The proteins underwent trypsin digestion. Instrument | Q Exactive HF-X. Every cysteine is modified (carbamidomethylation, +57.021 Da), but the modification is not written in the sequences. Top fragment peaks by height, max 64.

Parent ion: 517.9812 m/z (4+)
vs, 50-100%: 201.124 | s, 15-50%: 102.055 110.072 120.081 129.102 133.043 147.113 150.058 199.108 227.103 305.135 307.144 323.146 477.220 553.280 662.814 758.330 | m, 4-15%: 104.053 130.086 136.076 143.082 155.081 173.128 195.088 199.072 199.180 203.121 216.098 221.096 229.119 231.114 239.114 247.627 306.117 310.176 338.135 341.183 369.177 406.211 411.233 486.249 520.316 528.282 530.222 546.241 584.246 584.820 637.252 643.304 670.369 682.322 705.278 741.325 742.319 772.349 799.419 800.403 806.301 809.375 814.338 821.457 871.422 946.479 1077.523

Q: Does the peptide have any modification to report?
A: No modification to report.

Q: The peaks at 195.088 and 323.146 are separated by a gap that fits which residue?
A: The gap amounts to 128.058; the matching residue is glutamine (Q) at residue mass 128.059.

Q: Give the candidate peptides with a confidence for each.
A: HGQPGCEPEMFEALHAMK
Confidence: very strong, 99%

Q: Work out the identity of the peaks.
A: 147.113 is y_1, 486.249 is y_4, 670.369 is y_6, 799.419 is y_7, 946.479 is y_8, 1077.523 is y_9, 195.088 is b_2, 323.146 is b_3, 477.220 is b_5, 239.114 is b_5++, 637.252 is b_6, 129.102 is y_1-H2O, 130.086 is y_1-NH3, 643.304 is y_11-H2O++, 305.135 is b_3-H2O, 306.117 is b_3-NH3, 102.055 is imm. E, 104.053 is imm. M, 110.072 is imm. H, 120.081 is imm. F, 133.043 is imm. C(cam)
Likely co-fragmented peptide: DIEREDIEFVCK, 3+, precursor 518.25. Ions: 229.119 is b_2, 307.144 is y_2, 406.211 is y_3, 553.280 is y_4, 682.322 is y_5, 758.330 is b_6, 871.422 is b_7